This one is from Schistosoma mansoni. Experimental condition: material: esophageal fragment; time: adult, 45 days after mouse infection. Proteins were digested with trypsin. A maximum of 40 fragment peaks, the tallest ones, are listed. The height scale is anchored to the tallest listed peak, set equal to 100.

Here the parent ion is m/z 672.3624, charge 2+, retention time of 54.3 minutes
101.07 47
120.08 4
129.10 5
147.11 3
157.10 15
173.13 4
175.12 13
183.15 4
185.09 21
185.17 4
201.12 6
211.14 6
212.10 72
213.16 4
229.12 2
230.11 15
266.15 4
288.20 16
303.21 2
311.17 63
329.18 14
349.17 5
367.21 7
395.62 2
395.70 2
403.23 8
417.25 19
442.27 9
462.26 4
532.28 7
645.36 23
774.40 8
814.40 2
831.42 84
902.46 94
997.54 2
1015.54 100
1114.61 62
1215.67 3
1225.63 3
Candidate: [Carbamidomethyl]-ATVLAGELDELR - 85%
Elemental formula: C57H98N16O21
Share of listed intensity explained: 87%
Bond coverage: 11 of 11
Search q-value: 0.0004
Measured neutral mass: 1342.710 Da
Order not shown by the fragments: none
Assigned peaks:
101.07: a1
173.13: internal TV-CO
175.12: y1
185.17: internal VL-CO
201.12: internal TV
212.10: b2-H2O
213.16: internal VL
229.12: internal LD
230.11: b2
288.20: y2
311.17: b3-H2O
329.18: b3
417.25: y3
442.27: b4
532.28: y4
645.36: y5
774.40: y6
814.40: y7-NH3
831.42: y7
902.46: y8
997.54: y9-H2O
1015.54: y9
1114.61: y10
1215.67: y11